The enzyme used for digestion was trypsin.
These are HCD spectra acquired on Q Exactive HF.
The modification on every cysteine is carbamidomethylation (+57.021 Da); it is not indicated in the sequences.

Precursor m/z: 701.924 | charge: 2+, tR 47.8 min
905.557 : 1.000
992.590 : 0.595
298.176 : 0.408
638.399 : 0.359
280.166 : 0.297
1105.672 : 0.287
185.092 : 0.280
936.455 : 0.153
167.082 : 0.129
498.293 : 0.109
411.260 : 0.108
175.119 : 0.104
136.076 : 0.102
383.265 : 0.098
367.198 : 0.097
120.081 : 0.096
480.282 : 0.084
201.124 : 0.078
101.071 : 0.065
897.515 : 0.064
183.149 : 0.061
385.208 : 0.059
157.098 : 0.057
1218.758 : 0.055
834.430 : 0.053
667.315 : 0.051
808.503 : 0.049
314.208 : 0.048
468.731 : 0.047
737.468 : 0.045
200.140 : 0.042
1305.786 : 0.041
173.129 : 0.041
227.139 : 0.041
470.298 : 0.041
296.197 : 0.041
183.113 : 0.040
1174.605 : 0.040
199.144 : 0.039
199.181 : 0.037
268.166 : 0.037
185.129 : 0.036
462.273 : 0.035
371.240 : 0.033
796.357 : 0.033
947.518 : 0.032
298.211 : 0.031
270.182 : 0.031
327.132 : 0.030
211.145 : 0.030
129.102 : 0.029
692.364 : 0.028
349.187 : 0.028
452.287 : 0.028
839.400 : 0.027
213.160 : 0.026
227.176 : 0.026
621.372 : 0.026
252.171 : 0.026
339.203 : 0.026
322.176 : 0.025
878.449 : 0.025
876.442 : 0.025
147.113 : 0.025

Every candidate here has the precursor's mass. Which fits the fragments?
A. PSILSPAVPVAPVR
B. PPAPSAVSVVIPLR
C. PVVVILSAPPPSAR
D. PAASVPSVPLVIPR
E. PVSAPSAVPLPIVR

Which one? A, PSILSPAVPVAPVR. The b and y ion matches total 14 for A, 2 for B, 3 for C, 2 for D and 2 for E.

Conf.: secure, 99%
Fragment annotation: 175.119 is y1, 371.240 is y3, 638.399 is y6, 737.468 is y7, 808.503 is y8, 905.557 is y9, 992.590 is y10, 1105.672 is y11, 1218.758 is y12, 1305.786 is y13, 185.092 is b2, 298.176 is b3, 411.260 is b4, 498.293 is b5, 621.372 is y6-NH3, 167.082 is b2-H2O, 280.166 is b3-H2O, 480.282 is b5-H2O, 157.098 is a2, 270.182 is a3, 383.265 is a4, 470.298 is a5, 173.129 is int. SI-CO, 183.113 is int. SI-H2O, 199.181 is int. IL-CO, 201.124 is int. SI, 227.176 is int. IL, 268.166 is int. PAV, 296.197 is int. VPV, 314.208 is int. SIL